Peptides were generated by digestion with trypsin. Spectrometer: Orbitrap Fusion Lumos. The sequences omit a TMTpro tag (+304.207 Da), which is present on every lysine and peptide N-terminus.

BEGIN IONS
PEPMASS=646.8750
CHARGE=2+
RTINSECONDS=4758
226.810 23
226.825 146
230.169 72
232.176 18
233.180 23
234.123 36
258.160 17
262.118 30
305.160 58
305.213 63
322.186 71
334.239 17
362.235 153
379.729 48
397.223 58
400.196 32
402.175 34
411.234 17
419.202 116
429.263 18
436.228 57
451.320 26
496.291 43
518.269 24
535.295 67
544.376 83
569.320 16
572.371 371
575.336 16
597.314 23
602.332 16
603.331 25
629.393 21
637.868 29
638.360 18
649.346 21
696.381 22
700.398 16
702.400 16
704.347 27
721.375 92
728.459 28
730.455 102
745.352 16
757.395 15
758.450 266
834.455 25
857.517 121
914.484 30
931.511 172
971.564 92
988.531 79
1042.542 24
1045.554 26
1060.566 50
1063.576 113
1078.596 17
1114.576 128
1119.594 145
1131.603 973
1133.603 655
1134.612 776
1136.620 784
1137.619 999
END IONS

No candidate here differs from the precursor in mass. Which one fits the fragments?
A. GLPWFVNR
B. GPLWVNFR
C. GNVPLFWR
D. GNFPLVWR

Candidate B: GPLWVNFR.

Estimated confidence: almost certain, 99%
Ions assigned: y_2+ +FR 322.19; y_3+ +N 436.23; y_4+ +V 535.30; y_5+ +W 721.38; y_6+ +L 834.46; y_7+ +P 931.51; b_1+ +G 362.24; b_3+ +PL 572.37; b_4+ +W 758.45; b_5+ +V 857.52; b_6+ +N 971.56; y_2-NH3+ 305.16; y_3-NH3+ 419.20; y_4-NH3+ 518.27; y_5-NH3+ 704.35; y_7-NH3+ 914.48; a_1+ 334.24; a_3+ 544.38; a_4+ 730.46; precursor-H2O++ 637.87; precursor-NH3++ 638.36; int. PLW 397.22; int. WVN 400.20; int. PLWV 496.29; int. PLWVNF 757.40; tag ion 305.21